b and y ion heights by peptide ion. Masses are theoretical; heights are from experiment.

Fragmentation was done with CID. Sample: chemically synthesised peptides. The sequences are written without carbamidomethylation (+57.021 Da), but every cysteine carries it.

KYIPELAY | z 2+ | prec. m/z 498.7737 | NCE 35
592.298 ... 100 y5
405.250 ... 83 b3
815.466 ... 78 b7
182.081 ... 34 y1
408.237 ... 29 b7(2+)
744.429 ... 22 b6
253.118 ... 11 y2
631.345 ... 7 b5
372.718 ... 4 b6(2+)
366.202 ... 3 y3
705.382 ... 3 y6
292.166 ... 2 b2
868.445 ... 1 y7

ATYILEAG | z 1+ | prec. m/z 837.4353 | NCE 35
762.403 ... 100 b7
691.366 ... 48 b6
562.324 ... 16 b5
449.239 ... 10 b4
336.155 ... 2 b3
389.203 ... 2 y4
502.287 ... 2 y5
665.350 ... 2 y6

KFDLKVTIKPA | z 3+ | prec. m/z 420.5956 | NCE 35
435.295 ... 100 y8(2+)
391.198 ... 69 b3
566.342 ... 51 y10(2+)
529.334 ... 38 y5
628.403 ... 32 y6
315.203 ... 23 y3
187.108 ... 18 y2
632.377 ... 17 b5
492.808 ... 16 y9(2+)
366.226 ... 15 b6(2+)
428.287 ... 11 y4
378.753 ... 10 y7(2+)
537.340 ... 10 b9(2+)
504.282 ... 8 b4
265.171 ... 4 y5(2+)
316.692 ... 4 b5(2+)
945.577 ... 4 b8
276.171 ... 2 b2
585.866 ... 2 b10(2+)
214.647 ... 1 y4(2+)
473.292 ... 1 b8(2+)

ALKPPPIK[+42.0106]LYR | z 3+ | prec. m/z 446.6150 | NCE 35
513.311 ... 100 y8(2+)
577.358 ... 53 y9(2+)
621.372 ... 19 y4
302.694 ... 16 b6(2+)
338.182 ... 10 y2
359.237 ... 10 b7(2+)
313.223 ... 7 b3
311.190 ... 6 y4(2+)
157.115 ... 5 b3(2+)
185.128 ... 5 b2
451.266 ... 5 y3
500.831 ... 4 b9(2+)
734.456 ... 4 y5
175.119 ... 3 y1
416.258 ... 3 y6(2+)
507.329 ... 3 b5
633.900 ... 3 y10(2+)
717.466 ... 3 b7
254.168 ... 1 b5(2+)
410.276 ... 1 b4
582.363 ... 1 b10(2+)

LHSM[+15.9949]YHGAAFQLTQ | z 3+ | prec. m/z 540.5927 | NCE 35
737.351 ... 100 b13(2+)
686.827 ... 96 b12(2+)
486.749 ... 59 y9(2+)
492.721 ... 43 b9(2+)
630.285 ... 29 b11(2+)
248.124 ... 20 y2
251.150 ... 10 b2
566.256 ... 8 b10(2+)
361.208 ... 4 y3
393.174 ... 4 b6(2+)
457.203 ... 2 b8(2+)

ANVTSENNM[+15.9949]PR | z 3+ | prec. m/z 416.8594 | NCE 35
272.172 ... 100 y2
388.671 ... 65 y6(2+)
324.150 ... 46 y5(2+)
473.235 ... 29 b5
267.129 ... 25 y4(2+)
533.250 ... 25 y4
482.711 ... 21 y8(2+)
186.087 ... 16 b2
532.245 ... 16 y9(2+)
602.278 ... 12 b6
285.156 ... 10 b3
175.119 ... 7 y1
210.107 ... 7 y3(2+)
419.207 ... 7 y3
647.293 ... 7 y5
432.187 ... 6 y7(2+)
589.267 ... 6 y10(2+)
136.589 ... 4 y2(2+)
716.321 ... 3 b7
386.203 ... 1 b4

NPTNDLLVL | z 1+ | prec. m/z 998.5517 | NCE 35
867.457 ... 100 b8
768.389 ... 37 b7
655.305 ... 11 b6
542.221 ... 6 b5
884.509 ... 6 y8
427.194 ... 2 b4
787.456 ... 2 y7
313.151 ... 1 b3

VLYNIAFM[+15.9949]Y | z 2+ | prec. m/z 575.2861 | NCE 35
547.222 ... 100 y4
603.350 ... 56 b5
476.185 ... 41 y3
968.491 ... 34 b8
674.387 ... 25 b6
329.117 ... 14 y2
182.081 ... 12 y1
660.306 ... 11 y5
821.456 ... 10 b7
490.266 ... 9 b4
774.349 ... 7 y6
376.223 ... 4 b3
937.412 ... 3 y7
213.160 ... 2 b2

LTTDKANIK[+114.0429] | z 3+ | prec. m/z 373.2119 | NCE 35
452.248 ... 100 y7(2+)
502.772 ... 43 y8(2+)
215.139 ... 28 b2
187.624 ... 21 y2(2+)
261.156 ... 16 y1
344.211 ... 9 y5(2+)
429.240 ... 5 b8(2+)
244.645 ... 4 y3(2+)
316.187 ... 4 b3
315.676 ... 3 b6(2+)
401.725 ... 3 y6(2+)
559.309 ... 3 b5
431.214 ... 2 b4
687.415 ... 2 y5
744.389 ... 2 b7
280.158 ... 1 b5(2+)
488.283 ... 1 y3

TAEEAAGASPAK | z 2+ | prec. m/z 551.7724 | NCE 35
530.293 ... 100 y6
402.235 ... 96 y4
601.330 ... 72 y7
930.453 ... 55 y10
701.310 ... 53 b8
672.367 ... 46 y8
315.203 ... 41 y3
801.410 ... 37 y9
465.730 ... 33 y10(2+)
573.251 ... 32 b6
788.342 ... 31 b9
502.214 ... 30 b5
431.177 ... 15 b4
473.272 ... 15 y5
302.135 ... 11 b3
173.092 ... 9 b2
630.273 ... 7 b7
956.432 ... 7 b11
336.687 ... 4 y8(2+)
501.249 ... 4 y11(2+)
401.209 ... 3 y9(2+)
218.150 ... 2 y2